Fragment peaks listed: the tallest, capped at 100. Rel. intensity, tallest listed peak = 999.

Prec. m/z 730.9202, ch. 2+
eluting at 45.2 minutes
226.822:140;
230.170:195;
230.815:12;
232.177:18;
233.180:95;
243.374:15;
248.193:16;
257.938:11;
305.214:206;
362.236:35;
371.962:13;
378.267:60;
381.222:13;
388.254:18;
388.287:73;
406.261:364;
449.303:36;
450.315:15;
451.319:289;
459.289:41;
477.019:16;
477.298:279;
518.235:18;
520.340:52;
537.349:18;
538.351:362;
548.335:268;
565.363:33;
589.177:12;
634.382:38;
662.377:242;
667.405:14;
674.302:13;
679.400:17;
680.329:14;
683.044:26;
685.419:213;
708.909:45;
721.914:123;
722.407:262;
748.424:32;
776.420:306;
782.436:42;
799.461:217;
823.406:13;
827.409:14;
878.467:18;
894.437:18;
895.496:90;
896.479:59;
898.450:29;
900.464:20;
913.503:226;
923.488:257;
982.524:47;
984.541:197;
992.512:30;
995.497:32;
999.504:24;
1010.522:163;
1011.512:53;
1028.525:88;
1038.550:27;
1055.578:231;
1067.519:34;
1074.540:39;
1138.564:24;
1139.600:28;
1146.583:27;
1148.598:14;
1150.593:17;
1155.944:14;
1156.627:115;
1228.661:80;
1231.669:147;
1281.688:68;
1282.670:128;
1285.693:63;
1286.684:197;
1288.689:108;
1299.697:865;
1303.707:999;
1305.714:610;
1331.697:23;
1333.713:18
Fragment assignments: 451.319 [y1+ +K(tmtpro)], 538.351 [y2+ +S], 685.419 [y3+ +F], 799.461 [y4+ +N], 913.503 [y5+ +N], 984.541 [y6+ +A], 1055.578 [y7+ +A], 406.261 [b1+ +(tmtpro)-T], 477.298 [b2+ +A], 548.335 [b3+ +A], 662.377 [b4+ +N], 776.420 [b5+ +N], 923.488 [b6+ +F], 1010.522 [b7+ +S], 667.405 [y3-H2O+], 782.436 [y4-NH3+], 895.496 [y5-H2O+], 896.479 [y5-NH3+], 1038.550 [y7-NH3+], 459.289 [b2-H2O+], 992.512 [b7-H2O+], 378.267 [a1+], 449.303 [a2+], 520.340 [a3+], 634.382 [a4+], 748.424 [a5+], 982.524 [a7+], 721.914 [parent-H2O++], 722.407 [parent-NH3++], 305.214 [tag ion]
Peptide matches:
  (tmtpro)-TAANNFSK(tmtpro) (confident)
Elemental formula: C52[13C]14H107N13[15N]4O19 | Error: -1.5 ppm | Intensity explained: 50% | Backbone bonds with an ion: 7 of 7 | Protein match: Elongation factor G 2 (fusA2, Q6MP77) | Location: 418-425 | Neutral mass: 1459.826 Da | Order not shown by the fragments: none

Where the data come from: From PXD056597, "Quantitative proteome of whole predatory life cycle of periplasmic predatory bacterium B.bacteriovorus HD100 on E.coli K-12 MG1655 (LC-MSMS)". The sample material stems from Bdellovibrio bacteriovorus HD100. Conditions of this sample: strain: HD100 and K-12 MG1655; material: cell pellet; genotype: wild type; medium: Ca/HEPES buffer. Proteolysis was carried out with trypsin. MS/MS acquired on Orbitrap Fusion Lumos.